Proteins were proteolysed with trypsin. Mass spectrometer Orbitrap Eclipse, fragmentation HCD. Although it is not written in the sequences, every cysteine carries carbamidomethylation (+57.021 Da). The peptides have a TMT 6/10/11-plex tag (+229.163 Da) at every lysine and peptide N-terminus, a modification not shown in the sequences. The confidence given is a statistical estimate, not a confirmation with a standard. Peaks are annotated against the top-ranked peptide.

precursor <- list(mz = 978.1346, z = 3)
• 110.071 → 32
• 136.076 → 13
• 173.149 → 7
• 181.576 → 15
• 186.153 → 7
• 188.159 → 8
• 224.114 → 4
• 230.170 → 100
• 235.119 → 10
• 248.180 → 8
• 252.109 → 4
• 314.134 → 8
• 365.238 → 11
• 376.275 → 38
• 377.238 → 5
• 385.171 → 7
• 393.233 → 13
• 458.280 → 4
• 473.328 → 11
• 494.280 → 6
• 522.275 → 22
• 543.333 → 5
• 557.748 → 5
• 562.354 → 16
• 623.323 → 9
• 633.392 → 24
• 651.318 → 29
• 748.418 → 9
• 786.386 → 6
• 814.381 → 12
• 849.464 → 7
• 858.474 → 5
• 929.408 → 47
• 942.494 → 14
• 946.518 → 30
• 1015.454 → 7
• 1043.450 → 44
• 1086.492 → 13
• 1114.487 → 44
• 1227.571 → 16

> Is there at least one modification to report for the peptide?
Yes: oxidation on M11 and oxidation on M12.

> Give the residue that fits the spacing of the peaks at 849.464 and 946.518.
A gap of 97.054 fits proline (P), residue mass 97.053.

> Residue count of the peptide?
Residues: 20.

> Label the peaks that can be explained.
cleaved tag 230.170, b5+ 929.408, b6+ 1043.450, b7+ 1114.487, y1+ 376.275, Imm-H 110.071, y6+ 946.518, b3+ 651.318, y3+ 633.392, b2+ 522.275, b8+ 1227.571, y2+ 562.354, b1+ 393.233, a7+ 1086.492, Imm-Y 136.076, b4+ 814.381, a1+ 365.238, int. HP 235.119, a3+ 623.323, y4+ 748.418, int. PTD 314.134, a6+ 1015.454, y5+ 849.464, int. PTDA 385.171, a2+ 494.280, a4+ 786.386, int. NH-CO 224.114, int. NH 252.109

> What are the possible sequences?
YEEYDNAIITM[Oxidation]M[Oxidation]NHPTDAWK, 0.99